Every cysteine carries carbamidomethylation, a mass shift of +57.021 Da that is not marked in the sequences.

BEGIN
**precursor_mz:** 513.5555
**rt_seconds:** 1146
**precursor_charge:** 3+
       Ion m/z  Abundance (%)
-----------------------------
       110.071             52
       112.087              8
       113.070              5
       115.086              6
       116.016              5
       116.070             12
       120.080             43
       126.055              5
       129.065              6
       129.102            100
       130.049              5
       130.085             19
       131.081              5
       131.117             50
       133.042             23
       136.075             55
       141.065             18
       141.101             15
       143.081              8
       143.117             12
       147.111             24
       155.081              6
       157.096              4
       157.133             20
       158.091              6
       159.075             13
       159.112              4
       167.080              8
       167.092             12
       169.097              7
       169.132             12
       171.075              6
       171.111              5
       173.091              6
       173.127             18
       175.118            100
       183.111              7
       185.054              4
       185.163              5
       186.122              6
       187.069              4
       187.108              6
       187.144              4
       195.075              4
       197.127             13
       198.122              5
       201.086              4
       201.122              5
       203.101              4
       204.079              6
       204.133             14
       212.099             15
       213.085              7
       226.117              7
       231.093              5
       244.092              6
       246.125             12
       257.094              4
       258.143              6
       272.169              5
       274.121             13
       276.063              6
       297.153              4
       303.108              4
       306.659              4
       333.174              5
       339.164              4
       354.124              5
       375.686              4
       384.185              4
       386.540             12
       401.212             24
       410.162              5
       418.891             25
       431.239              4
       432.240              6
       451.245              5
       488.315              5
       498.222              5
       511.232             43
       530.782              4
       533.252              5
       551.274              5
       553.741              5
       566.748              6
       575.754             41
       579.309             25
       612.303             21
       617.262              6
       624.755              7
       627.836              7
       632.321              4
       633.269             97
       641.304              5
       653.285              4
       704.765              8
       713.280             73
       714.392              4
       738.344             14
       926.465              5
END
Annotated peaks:
175.118 → y1 +R
401.212 → y3 +PE
612.303 → y5 +PN
306.659 → y5(2+)
575.754 → y10(2+)
633.269 → y11(2+) +D
713.280 → y12(2+) +C
274.121 → b2 +LC
158.091 → y1-17
384.185 → y3-17
498.222 → y4-17
566.748 → y10-18(2+)
624.755 → y11-17(2+)
704.765 → y12-17(2+)
246.125 → a2
112.087 → Imm-R-17
133.042 → Imm-C(cam)
Peptide call: LCDETATNPNPER with a sodium ion in place of a proton (+21.982 Da) (unlocalised) 0.90
Neutral mass: 1537.645 Da

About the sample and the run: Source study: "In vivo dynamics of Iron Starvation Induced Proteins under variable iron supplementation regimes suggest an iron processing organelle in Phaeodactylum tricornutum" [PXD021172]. Taxon: Phaeodactylum tricornutum. The digesting enzyme was trypsin. Instrument used: Q Exactive Plus.